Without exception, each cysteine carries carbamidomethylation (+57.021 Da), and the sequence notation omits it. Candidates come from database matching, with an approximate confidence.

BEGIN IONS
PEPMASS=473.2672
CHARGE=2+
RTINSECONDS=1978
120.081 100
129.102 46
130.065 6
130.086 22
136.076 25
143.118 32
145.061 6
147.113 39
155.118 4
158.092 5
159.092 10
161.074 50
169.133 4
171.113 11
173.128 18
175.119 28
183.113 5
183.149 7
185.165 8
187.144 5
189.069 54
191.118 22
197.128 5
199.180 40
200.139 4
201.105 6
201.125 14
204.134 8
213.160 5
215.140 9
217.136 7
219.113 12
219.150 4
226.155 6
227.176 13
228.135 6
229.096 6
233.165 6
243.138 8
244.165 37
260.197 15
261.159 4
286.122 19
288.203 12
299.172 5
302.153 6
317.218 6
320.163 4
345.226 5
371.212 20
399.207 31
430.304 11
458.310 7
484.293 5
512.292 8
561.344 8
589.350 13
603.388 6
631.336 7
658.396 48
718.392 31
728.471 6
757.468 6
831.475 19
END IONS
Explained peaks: y1 147.113 | y2 260.197 | y4 430.304 | y5 561.344 | y6 658.396 | y7 757.468 | b2 189.069 | y1-H2O 129.102 | y1-NH3 130.086 | a2 161.074 | internal PMG 286.122 | internal MGL 302.153 | internal PMGL 399.207 | internal PMGLI 512.292
Call: GMVPMGLIK [99%]
Modified residues: none
Molecular formula: C42H76N10O10S2
Monoisotopic mass: 944.5187 Da
Matched intensity: 36%
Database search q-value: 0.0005
Precursor neutral mass: 944.520 Da
Order not shown by the fragments: G1-M2, G6-L7

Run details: The enzyme used for digestion was trypsin. Measured on Q Exactive HF (HCD).